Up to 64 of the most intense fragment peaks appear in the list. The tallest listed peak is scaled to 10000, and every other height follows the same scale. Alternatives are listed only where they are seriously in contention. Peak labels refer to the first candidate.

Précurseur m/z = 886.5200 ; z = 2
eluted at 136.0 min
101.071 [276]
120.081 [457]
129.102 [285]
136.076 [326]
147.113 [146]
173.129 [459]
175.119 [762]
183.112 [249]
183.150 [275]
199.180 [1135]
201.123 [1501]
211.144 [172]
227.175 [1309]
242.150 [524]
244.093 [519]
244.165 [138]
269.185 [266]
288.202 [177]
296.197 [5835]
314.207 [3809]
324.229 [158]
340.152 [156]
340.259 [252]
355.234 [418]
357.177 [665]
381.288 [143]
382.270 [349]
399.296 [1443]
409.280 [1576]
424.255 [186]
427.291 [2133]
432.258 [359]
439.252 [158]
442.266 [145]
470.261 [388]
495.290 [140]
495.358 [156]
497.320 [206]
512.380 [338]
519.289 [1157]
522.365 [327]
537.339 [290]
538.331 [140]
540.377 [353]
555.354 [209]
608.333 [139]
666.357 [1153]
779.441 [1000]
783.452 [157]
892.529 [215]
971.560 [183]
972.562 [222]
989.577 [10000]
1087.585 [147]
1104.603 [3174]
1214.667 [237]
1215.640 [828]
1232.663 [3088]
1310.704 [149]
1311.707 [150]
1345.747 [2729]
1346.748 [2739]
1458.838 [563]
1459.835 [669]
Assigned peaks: y1 +R at 175.119 | y2 +I at 288.202 | y4 +GS at 432.258 | y5 +S at 519.289 | y6 +F at 666.357 | y7 +L at 779.441 | y8 +I at 892.529 | y9 +P at 989.577 | y9++ at 495.290 | y10 +D at 1104.603 | y11 +Q at 1232.663 | y12 +L at 1345.747 | y13 +I at 1458.838 | b2 +LS at 201.123 | b3 +I at 314.207 | b4 +I at 427.291 | b5 +L at 540.377 | y9-H2O at 971.560 | y10-NH3 at 1087.585 | y11-NH3 at 1215.640 | b2-H2O at 183.112 | b3-H2O at 296.197 | b4-H2O at 409.280 | b5-H2O at 522.365 | a2 at 173.129 | a4 at 399.296 | a5 at 512.380 | PI-CO internal at 183.150 | II-CO internal at 199.180 | PI internal at 211.144 | II internal at 227.175 | LQ internal at 242.150 | QD internal at 244.093 | PIL internal at 324.229 | IIL internal at 340.259 | ILQ internal at 355.234 | LQD internal at 357.177 | DPIL internal at 439.252 | ILQD internal at 470.261 | immonium Q at 101.071 | immonium F at 120.081 | y9-H2O iso1 at 972.562 | y12 iso1 at 1346.748 | y13 iso1 at 1459.835
Best hit: LSIILQDPILFSGSIR (99%)
Modifications: none; Chemical formula: C82H138N20O23; Mass error: +0.6 ppm; Source protein: ATP-binding cassette sub-family C member 9 (Abcc9, P70170); Position in protein: 1386-1401

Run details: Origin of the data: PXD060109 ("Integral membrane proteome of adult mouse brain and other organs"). This one is from Mus musculus. Conditions of this sample: genotype: wild type; material: skeletal muscle; extract: integral membrane fraction (carbonate-extracted); time: adult. Protein digestion was performed with trypsin.